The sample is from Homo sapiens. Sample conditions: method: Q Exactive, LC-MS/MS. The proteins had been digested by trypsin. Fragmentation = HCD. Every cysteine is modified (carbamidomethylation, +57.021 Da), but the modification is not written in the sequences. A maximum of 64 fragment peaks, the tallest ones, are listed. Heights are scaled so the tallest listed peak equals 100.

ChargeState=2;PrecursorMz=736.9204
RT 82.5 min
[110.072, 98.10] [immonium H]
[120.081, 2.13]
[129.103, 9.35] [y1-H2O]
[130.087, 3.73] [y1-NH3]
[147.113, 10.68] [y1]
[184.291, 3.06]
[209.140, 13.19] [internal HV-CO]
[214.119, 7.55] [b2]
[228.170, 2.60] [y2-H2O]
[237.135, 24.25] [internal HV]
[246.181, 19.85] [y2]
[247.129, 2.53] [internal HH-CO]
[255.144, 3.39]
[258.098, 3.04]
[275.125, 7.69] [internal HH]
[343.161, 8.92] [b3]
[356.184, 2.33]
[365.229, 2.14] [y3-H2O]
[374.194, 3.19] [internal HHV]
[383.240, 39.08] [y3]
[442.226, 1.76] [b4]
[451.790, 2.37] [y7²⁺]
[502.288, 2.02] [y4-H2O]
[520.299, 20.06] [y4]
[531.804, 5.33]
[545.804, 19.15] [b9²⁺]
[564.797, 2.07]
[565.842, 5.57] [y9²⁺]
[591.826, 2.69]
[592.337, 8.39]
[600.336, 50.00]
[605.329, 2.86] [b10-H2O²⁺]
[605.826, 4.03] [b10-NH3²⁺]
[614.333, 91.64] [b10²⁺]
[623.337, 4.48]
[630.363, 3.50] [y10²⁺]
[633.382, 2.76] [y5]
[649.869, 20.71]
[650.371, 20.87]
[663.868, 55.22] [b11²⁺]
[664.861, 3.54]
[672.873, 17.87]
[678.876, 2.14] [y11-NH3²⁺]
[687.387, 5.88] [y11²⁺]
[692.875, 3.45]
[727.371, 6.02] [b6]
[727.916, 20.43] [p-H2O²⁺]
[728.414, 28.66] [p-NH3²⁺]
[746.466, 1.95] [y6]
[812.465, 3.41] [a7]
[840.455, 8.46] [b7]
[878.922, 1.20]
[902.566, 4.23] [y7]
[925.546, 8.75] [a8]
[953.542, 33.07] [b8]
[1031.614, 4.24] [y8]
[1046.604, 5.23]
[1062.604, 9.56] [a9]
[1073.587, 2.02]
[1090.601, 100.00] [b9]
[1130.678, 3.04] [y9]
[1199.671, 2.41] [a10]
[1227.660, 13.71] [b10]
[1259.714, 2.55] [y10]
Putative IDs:
1) VNEVERLIHHVK (99%)
Theoretical neutral mass: 1471.8259 Da; Error: +0.2 ppm; Backbone bonds with an ion: 11 of 11; Organism: Homo sapiens